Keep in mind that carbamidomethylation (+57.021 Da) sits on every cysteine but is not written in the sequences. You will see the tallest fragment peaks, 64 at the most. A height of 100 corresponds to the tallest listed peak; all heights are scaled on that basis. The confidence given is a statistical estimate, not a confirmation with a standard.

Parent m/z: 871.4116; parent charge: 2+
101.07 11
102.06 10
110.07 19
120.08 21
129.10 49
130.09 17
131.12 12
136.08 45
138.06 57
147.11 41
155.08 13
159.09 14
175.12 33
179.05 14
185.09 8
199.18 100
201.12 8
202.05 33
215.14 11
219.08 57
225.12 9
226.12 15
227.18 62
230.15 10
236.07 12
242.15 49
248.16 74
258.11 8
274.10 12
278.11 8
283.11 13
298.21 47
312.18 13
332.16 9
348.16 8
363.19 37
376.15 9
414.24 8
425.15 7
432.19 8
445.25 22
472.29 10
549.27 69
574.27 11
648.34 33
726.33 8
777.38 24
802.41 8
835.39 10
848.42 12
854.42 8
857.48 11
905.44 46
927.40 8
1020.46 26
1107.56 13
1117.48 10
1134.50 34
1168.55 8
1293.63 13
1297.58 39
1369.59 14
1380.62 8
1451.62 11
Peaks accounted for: 147.11 [y1]; 248.16 [y2]; 363.19 [y3]; 549.27 [y4]; 648.34 [y5]; 777.38 [y6]; 848.42 [y7]; 905.44 [y8]; 1020.46 [y9]; 1134.50 [y10]; 1297.58 [y11]; 227.18 [b2]; 298.21 [b3]; 445.25 [b4]; 129.10 [y1-H2O]; 130.09 [y1-NH3]; 230.15 [y2-H2O]; 1117.48 [y10-NH3]; 199.18 [a2]; 219.08 [internal-AM(ox)]; 258.11 [internal-GAE]; 278.11 [internal-YN]; 332.16 [internal-IAM(ox)]; 425.15 [internal-M(ox)YN]; 102.06 [immonium E]; 136.08 [immonium Y]; 159.09 [immonium W]
Candidates:
#1 LIAM(ox)YNDGAEVWDTK (confidence 99%)
Modifications: oxidation on M4; Elemental formula: C77H116N18O26S; Monoisotopic mass: 1740.8029 Da; Precursor mass error: +3.3 ppm; Neutral mass: 1740.809 Da

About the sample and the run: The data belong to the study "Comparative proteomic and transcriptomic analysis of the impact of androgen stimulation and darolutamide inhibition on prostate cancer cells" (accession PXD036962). The sample originates from Homo sapiens. Sample details: strain: VCaP; material: prostate cancer cell line. Digestion of the proteins employed trypsin. Precursors were fragmented using HCD; instrument: Q Exactive Plus.